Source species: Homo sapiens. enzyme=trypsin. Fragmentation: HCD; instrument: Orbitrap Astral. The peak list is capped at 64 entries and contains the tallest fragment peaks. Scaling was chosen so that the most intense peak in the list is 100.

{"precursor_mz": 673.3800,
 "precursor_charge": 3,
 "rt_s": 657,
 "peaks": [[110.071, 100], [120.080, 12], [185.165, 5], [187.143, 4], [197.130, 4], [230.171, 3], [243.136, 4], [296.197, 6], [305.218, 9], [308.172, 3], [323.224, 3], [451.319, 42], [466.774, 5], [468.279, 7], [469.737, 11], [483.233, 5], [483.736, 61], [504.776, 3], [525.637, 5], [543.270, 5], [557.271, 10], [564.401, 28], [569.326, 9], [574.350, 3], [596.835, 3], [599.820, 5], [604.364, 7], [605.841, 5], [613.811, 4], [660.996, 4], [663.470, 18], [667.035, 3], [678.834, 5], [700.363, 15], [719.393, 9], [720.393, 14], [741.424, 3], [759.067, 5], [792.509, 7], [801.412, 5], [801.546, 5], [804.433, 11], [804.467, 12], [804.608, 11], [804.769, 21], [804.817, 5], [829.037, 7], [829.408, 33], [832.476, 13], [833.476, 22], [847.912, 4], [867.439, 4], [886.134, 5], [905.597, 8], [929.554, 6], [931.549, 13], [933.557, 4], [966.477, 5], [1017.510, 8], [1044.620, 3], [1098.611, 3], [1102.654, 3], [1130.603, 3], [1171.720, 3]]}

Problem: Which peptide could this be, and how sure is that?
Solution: (+304.21)-YTMEHFIEVIK(+304.21)
Reliability: near certain

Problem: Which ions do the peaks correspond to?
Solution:
* 110.071 = imm. H
* 120.080 = imm. F
* 243.136 = int. IE
* 451.319 = y1
* 468.279 = b1
* 483.736 = b5++
* 557.271 = b6++
* 564.401 = y2
* 569.326 = b2
* 613.811 = b7++
* 663.470 = y3
* 700.363 = b3
* 792.509 = y4
* 801.412 = a4
* 829.408 = b4
* 905.597 = y5
* 966.477 = b5
* 1171.720 = y7-H2O
Likely interfering peptide: (+304.21)-LGEDIVITAHVLK(+304.21) (3+, m/z 672.75): b3 604.364, b4 719.393, b5 832.476, b7 1044.620